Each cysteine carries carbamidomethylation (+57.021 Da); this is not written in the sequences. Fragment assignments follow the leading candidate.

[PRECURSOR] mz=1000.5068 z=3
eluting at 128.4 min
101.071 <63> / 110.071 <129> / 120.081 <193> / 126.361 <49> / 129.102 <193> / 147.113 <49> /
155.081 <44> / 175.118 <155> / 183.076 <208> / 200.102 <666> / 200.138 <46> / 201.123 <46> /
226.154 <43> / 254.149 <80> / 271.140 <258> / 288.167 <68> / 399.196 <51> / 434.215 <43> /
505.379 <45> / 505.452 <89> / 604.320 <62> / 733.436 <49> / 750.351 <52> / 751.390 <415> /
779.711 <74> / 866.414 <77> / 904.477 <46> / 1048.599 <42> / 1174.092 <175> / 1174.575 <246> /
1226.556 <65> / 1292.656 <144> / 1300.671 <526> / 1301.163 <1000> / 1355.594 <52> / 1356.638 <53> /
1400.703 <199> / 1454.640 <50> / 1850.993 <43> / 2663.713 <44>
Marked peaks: 175.12: y1 +R | 434.22: y3 +VC | 604.32: y5 +GL | 751.39: y6 +F | 866.41: y7 +D | 1226.56: y10 +CSL | 1355.59: y11 +E | 1174.58: y20^2+ | 1301.16: y23^2+ +PGV | 1400.70: y25^2+ +AQ | 200.10: b2 +AQ | 271.14: b3 +A | 399.20: b4 +Q | 1292.66: y23-NH3^2+ | 183.08: b2-NH3 | 155.08: internal PG | 201.12: internal SL | 254.15: internal PGV | 101.07: imm(Q) | 120.08: imm(F)
Peptide call: AQAQPGVPLRELGQ[+0.9840]VVECSLDFGLVCR
Match confidence: possible, 55%
Next best: AQAQPGVPLRELGQVVECSLDFGLVCR selected as M+1, unlikely, 15%

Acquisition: Species listed for the study: Mycobacterium tuberculosis and Homo sapiens. Experimental condition: extract: FASP tryptic digest. The peptides come from proteins digested with trypsin. Fragmentation by HCD; spectra measured on Q Exactive.